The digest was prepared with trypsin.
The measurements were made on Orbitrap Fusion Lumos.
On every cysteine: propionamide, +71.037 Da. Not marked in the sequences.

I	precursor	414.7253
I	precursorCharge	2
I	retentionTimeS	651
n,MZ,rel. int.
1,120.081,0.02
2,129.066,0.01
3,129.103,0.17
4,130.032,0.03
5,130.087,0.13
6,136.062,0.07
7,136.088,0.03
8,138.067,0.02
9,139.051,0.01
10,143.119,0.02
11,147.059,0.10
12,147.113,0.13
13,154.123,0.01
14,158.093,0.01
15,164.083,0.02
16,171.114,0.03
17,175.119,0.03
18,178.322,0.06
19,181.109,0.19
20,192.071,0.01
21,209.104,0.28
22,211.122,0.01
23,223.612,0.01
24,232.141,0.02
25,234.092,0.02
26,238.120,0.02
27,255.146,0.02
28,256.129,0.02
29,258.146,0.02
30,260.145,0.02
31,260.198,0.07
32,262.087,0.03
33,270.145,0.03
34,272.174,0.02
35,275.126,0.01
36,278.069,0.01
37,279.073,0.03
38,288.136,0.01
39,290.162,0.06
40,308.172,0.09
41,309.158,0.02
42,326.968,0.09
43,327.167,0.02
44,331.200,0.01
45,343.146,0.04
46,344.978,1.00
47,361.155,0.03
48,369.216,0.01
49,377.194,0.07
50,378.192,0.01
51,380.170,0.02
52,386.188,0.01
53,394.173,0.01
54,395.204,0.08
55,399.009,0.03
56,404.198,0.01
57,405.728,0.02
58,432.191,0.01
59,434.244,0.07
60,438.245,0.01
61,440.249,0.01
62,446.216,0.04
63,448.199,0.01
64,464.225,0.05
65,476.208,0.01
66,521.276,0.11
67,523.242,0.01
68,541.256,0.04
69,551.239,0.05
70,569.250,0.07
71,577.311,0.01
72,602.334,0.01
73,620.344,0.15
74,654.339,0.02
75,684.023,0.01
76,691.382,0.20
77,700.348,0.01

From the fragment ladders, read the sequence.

For the precursor at m/z 414.7253 in charge state 2+, the neutral mass is 827.436 Da.

y ions: C-terminus first, starting mass water plus a proton (19.018):
y1 147.113: +128.095 = K
y2 260.198: +113.085 = L/I
y3 434.244: +174.046 = C(+71.04)
y4 521.276: +87.032 = S
y5 620.344: +99.068 = V
y6 691.382: +71.038 = A
Subtracting the last y ion from MH+: 137.06 = H

b series, reading in from the N-terminus, initial value a proton (1.007):
b2 209.104: +208.097 = a gap that may be A + H (this step gives no order)
b3 308.172: +99.068 = V
b4 395.204: +87.032 = S
b5 569.250: +174.046 = C(+71.04)
MH+ less water exceeds the last b ion by 241.18, corresponding to a gap that may be K + L/I (this step gives no order)

The spectrum matches HAVSCLK, whose calculated mass is 827.432 Da. Note that the steps do not separate L from I.

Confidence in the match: almost certain, 99%
Peak annotations:
ion	m/z
y_1	147.113
y_2	260.198
y_3	434.244
y_4	521.276
y_5	620.344
y_6	691.382
b_2	209.104
b_3	308.172
b_4	395.204
b_5	569.250
y_1-H2O	129.103
y_1-NH3	130.087
y_5-H2O	602.334
b_3-H2O	290.162
b_4-H2O	377.194
b_5-H2O	551.239
a_2	181.109
a_5	541.256
AV-CO internal	143.119
AV internal	171.114
SC-CO internal	234.092
AVS internal	258.146
CL-CO internal	260.145
SC internal	262.087
CL internal	288.136
VSC-H2O internal	343.146
VSC internal	361.155
AVSC internal	432.191